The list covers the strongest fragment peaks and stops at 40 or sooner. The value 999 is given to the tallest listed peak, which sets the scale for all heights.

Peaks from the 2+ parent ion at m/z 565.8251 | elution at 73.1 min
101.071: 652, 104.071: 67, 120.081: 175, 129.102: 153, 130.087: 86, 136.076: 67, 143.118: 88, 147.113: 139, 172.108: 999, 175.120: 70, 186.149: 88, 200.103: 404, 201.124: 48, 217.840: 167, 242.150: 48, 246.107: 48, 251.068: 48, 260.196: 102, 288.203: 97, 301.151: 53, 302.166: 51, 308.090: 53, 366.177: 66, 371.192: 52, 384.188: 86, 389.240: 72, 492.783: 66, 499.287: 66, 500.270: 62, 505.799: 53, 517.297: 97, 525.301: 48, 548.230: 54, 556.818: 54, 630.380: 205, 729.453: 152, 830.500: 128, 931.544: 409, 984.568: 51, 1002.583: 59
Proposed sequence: [Carbamidomethyl]-AATTVLQELK [fairly high, 85%]
PTMs: carbamidomethylation on the N-terminus
Calculated monoisotopic mass: 1129.6343 Da
Precursor error: +1.2 ppm
Share of listed intensity explained: 76%
Taxon: Homo sapiens
Precursor neutral mass: 1129.636 Da
Order not shown by the fragments: none
Labelled peaks:
101.071 a1
129.102 y1-H2O
130.087 y1-NH3
147.113 y1
172.108 a2
200.103 b2
201.124 int. TV
242.150 int. LQ
260.196 y2
301.151 b3
371.192 int. LQE
384.188 b4-H2O
389.240 y3
499.287 y4-H2O
500.270 y4-NH3
517.297 y4
556.818 precursor-H2O^2
630.380 y5
729.453 y6
830.500 y7
931.544 y8
984.568 y9-H2O
1002.583 y9

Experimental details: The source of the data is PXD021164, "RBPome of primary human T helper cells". The material is from Homo sapiens. Experimental condition: material: CD4+ T helper cells (TH0 culture); treatment: UV crosslinking; extract: oligo-dT RNA interactome capture eluate, RNase treated. The protease here was trypsin. MS/MS on Q Exactive HF, fragmentation by HCD.